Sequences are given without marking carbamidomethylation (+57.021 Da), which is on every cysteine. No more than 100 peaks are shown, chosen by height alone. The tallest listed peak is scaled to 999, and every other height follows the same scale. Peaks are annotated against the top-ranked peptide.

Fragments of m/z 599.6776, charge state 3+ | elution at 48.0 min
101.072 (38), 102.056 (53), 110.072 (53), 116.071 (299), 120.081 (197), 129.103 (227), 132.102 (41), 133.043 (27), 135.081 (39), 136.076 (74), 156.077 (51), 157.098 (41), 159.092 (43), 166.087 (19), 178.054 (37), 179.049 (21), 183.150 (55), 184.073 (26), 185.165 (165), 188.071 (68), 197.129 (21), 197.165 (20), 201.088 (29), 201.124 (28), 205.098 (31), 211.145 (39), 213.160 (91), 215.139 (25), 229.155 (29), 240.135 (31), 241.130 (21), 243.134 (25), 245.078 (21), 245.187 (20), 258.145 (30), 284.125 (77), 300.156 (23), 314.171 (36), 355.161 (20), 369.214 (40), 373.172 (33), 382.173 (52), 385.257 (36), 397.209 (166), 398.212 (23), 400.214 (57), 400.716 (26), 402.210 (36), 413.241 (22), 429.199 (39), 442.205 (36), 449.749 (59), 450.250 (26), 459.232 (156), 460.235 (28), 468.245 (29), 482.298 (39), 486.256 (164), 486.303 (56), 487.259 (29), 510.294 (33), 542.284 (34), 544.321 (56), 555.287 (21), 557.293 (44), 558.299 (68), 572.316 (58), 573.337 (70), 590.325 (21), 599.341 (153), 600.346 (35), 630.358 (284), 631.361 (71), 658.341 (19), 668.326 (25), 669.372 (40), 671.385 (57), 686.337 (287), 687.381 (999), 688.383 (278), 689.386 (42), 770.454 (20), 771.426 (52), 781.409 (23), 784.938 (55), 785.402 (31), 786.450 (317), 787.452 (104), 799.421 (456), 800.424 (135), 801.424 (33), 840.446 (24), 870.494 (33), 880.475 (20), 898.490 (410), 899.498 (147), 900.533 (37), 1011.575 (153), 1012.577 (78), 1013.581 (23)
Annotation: E immonium (102.056), y_1+ (116.071), internal-VG-CO (129.103), internal-VG (157.098), internal-IV-CO (185.165), internal-AE (201.088), y_2-H2O+ (211.145), internal-IV (213.160), internal-EI-CO (215.139), y_2+ (229.155), b_2-H2O+ (240.135), internal-EI (243.134), internal-ED (245.078), b_2+ (258.145), internal-DIA (300.156), internal-IAE (314.171), b_3-H2O+ (355.161), b_3+ (373.172), y_3+ (385.257), b_7++ (400.214), b_7++ 13C (400.716), internal-GSTR (402.210), internal-AEIV (413.241), internal-EDIA (429.199), b_8++ (449.749), b_8++ 13C (450.250), b_4-H2O+ (468.245), b_4+ (486.256), y_4+ (486.303), b_4+ 13C (487.259), b_5+ (557.293), y_5+ (573.337), y_6+ (630.358), y_6+ 13C (631.361), a_6+ (658.341), b_6-H2O+ (668.326), y_7-H2O+ (669.372), b_6+ (686.337), y_7+ (687.381), y_7+ 13C (688.383), y_7+ 13C2 (689.386), a_7+ (771.426), b_7-H2O+ (781.409), b_15++ (784.938), y_8+ (786.450), y_8+ 13C (787.452), b_7+ (799.421), b_7+ 13C (800.424), b_7+ 13C2 (801.424), a_8+ (870.494), b_8-H2O+ (880.475), b_8+ (898.490), b_8+ 13C (899.498), b_9+ (1011.575), b_9+ 13C (1012.577), b_9+ 13C2 (1013.581)
Best candidate: KEDIAEIVLVGGSTRIP, probability 0.99
Mass error: +3.7 ppm | Backbone bonds with an ion: 15 of 16 | Observed mass: 1796.011 Da | Stretches of unproven order: K1-E2

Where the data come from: The sample originates from Macrostomum lignano. Sample conditions: strain: DV1; material: tail tissue; extract: deglycosylated. Proteolysis was carried out with Lys-N. The instrument in this experiment was Q Exactive; ions were fragmented by HCD.